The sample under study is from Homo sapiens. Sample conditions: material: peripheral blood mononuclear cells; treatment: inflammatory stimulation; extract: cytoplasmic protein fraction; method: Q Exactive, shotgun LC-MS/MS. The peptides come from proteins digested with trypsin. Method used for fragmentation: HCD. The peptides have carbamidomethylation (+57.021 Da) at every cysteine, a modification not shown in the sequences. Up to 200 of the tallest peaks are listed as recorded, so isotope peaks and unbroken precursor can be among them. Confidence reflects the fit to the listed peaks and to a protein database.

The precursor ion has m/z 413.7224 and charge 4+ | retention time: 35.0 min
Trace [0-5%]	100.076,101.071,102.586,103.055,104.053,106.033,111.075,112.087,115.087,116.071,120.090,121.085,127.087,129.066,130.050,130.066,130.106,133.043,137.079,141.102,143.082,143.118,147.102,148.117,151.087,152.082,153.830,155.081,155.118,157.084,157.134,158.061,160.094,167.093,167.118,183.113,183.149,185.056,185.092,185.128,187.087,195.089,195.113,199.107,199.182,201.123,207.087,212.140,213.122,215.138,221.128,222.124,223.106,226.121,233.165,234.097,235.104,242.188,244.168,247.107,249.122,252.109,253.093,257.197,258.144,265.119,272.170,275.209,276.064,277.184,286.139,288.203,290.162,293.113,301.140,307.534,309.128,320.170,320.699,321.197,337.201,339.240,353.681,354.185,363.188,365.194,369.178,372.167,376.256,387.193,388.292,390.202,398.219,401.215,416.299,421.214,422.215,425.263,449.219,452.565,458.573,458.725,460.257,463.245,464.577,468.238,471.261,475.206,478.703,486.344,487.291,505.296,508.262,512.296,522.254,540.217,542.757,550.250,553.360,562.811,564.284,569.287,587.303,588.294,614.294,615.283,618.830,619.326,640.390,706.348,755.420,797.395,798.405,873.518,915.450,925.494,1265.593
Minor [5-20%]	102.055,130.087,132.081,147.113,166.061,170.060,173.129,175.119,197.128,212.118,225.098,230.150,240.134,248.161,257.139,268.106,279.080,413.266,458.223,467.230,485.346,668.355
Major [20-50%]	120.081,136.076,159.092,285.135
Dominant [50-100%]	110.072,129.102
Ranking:
1) LFHSLEKEYEKTK (prob. 99%)
Chemical formula: C76H118N18O23
Mass error: -0.7 ppm
Cleavages seen: 8 of 12
Source protein: Protein Hook homolog 3 (HOOK3, Q86VS8)
Organism: Homo sapiens
Precursor neutral mass: 1650.860 Da
Peak identities:
102.06	imm E
110.07	imm H
111.08	imm H M+1
116.07	y2-NH3^2
120.08	imm F
121.09	imm F M+1
129.10	y1-H2O
130.09	y1-NH3
136.08	imm Y
137.08	imm Y M+1
147.11	y1
148.12	y1 M+1
230.15	y2-H2O
233.17	a2
248.16	y2
372.17	int. FHS
376.26	y3
390.20	y6-H2O^2
398.22	b3
464.58	y11^3
487.29	y4-H2O
505.30	y4
522.25	int. YEKT
550.25	int. EKEY
618.83	y10-H2O^2
619.33	y10-NH3^2
668.36	y5
925.49	y7